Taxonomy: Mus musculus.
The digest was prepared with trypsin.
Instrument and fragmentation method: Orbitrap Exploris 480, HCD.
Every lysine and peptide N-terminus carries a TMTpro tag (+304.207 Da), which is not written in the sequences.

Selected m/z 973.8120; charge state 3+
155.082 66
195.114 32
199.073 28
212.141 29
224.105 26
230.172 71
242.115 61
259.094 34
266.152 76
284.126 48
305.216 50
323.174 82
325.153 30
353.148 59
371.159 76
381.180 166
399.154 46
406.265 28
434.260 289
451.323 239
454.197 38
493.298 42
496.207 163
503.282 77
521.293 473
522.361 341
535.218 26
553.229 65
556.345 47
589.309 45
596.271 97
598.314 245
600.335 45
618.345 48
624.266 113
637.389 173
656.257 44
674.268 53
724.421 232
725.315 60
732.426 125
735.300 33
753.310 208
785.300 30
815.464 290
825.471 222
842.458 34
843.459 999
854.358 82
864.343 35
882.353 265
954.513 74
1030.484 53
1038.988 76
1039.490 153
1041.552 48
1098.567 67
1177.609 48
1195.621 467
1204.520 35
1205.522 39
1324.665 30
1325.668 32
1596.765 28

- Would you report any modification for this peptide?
  No, nothing to report.

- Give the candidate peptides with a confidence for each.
  ESPPQPPADDGAEEPGSETSDAK
ID confidence: very high

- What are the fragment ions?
  PG internal 155.082, PP internal 195.114, PGS-18 internal 224.105, PGS internal 242.115, EE internal 259.094, PPA internal 266.152, PAD internal 284.126, whole tag 305.216, PPQ internal 323.174, EPGS internal 371.159, PPAD internal 381.180, PADD internal 399.154, a1 406.265, b1 434.260, y1 451.323, a2 493.298, PPADD internal 496.207, b2-18 503.282, b2 521.293, y2 522.361, PPADDG internal 553.229, y9-18(2+) 589.309, y9(2+) 598.314, b3-18 600.335, b3 618.345, y3 637.389, y4 724.421, a5 815.464, y5 825.471, b5 843.459, y6 954.513, y18(2+) 1038.988, y18(2+) M+1 1039.490, y7 1041.552, y8 1098.567, y9-18 1177.609, y9 1195.621, y10 1324.665, y10 M+1 1325.668

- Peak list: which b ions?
  b1, b2, b3 and b5.